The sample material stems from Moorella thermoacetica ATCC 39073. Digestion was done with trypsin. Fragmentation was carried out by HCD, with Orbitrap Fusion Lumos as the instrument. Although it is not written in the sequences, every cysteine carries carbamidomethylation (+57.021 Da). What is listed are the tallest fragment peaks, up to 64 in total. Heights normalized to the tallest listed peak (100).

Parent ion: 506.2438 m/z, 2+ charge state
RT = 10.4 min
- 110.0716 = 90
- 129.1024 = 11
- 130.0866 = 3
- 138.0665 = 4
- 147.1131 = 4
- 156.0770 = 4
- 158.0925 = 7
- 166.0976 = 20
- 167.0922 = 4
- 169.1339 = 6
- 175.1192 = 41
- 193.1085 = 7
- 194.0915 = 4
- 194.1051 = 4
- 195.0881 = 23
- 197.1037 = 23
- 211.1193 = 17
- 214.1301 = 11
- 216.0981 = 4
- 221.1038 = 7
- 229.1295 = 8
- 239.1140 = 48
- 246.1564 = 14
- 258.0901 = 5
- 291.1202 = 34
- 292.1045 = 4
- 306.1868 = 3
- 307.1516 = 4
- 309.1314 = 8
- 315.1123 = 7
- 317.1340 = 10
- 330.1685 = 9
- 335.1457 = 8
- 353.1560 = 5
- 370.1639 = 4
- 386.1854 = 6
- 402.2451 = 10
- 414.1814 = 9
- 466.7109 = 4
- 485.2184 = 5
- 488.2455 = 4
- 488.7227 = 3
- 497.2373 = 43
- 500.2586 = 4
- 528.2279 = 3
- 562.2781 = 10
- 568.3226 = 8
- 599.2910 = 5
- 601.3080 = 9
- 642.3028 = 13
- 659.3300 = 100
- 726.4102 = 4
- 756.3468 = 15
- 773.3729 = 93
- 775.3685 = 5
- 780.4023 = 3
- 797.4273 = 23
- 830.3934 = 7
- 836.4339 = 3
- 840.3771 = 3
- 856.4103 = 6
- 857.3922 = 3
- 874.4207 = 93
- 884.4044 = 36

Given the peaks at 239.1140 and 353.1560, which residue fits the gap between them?
The residue matching the gap of 114.0420 is asparagine (N), residue mass 114.0429.

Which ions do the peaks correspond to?
175.1192: y1
246.1564: y2
402.2451: y4
562.2781: y5
659.3300: y6
330.1685: y6++
773.3729: y7
874.4207: y8
239.1140: b2
353.1560: b3
158.0925: y1-NH3
229.1295: y2-NH3
642.3028: y6-NH3
756.3468: y7-NH3
856.4103: y8-H2O
857.3922: y8-NH3
221.1038: b2-H2O
335.1457: b3-H2O
211.1193: a2
497.2373: precursor-H2O++
216.0981: internal TN
258.0901: internal PC
315.1123: internal PCG
414.1814: internal PCGV
485.2184: internal PCGVA
110.0716: immonium H

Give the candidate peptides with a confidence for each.
1) HTNPCGVAR, probability 0.99

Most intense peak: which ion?
The m/z 659.3300 peak is y6, meaning the last 6 residues (PCGVAR), charge 1+.

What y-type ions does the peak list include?
y1, y2, y4, y5, y6, y7 and y8.

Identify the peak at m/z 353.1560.
The peak at m/z 353.1560 is b3: the first 3 residues (HTN), charge 1+.

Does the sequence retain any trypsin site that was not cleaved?
Count: 0.